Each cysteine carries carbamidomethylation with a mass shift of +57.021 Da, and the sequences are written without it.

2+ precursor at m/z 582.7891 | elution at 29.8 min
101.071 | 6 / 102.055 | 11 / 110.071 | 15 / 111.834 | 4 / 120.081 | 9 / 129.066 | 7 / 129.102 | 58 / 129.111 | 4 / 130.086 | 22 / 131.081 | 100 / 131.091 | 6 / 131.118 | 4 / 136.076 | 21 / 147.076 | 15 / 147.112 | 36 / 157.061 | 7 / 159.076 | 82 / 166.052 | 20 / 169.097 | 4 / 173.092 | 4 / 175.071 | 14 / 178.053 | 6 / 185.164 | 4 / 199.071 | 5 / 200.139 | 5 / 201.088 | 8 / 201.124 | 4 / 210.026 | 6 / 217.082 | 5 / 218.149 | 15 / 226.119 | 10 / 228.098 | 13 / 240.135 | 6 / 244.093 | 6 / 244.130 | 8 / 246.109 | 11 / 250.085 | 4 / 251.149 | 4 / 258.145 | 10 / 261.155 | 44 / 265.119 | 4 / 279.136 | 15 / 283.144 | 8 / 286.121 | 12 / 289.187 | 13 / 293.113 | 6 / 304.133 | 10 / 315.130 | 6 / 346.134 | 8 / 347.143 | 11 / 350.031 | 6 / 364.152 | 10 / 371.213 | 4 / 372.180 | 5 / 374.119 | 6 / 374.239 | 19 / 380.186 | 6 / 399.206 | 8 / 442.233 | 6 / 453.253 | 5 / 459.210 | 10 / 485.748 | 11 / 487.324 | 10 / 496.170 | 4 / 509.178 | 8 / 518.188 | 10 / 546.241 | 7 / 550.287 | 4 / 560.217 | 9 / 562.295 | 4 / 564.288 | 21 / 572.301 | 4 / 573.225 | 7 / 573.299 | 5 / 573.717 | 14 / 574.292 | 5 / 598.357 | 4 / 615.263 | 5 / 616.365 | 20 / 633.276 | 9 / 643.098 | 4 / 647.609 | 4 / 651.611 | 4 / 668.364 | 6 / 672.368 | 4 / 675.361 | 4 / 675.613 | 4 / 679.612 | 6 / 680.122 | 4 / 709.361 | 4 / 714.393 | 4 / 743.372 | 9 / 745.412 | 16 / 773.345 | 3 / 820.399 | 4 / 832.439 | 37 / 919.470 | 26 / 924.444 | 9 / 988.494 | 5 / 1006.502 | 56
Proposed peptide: SASSSEELINK
Probability: 0.99
Modified residues: none; Formula: C47H81N13O21; Monoisotopic mass: 1163.5670 Da; Error: -2.9 ppm; Bonds covered: 9 of 10; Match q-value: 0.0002
Identified fragments:
a2 131.081
b2 159.076
y1-18 129.102
y9 1006.502
y2 261.155
y7 832.439
y1 147.112
y8 919.470
y1-17 130.086
y5 616.365
y3 374.239
y6 745.412
int(SS-28) 147.076
int(SS) 175.071
b3-18 228.098
b3 246.109
Imm-E 102.055
y4 487.324
int(SEEL) 459.210
y2-17 244.130
int(SS-18) 157.061
b4-18 315.130
y1-17 13C 131.091
y9-18 988.494
int(SE-18) 199.071
int(SE) 217.082
y5-18 598.357

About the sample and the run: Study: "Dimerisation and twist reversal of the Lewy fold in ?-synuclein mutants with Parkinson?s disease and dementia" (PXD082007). Material from Homo sapiens was analysed. The sample: material: brain; extract: sarkosyl-insoluble fraction; clinical group: Parkinson's disease; method: label-free LC-MS/MS, Q Exactive Plus. Protein digestion was performed with trypsin. Fragmentation: HCD.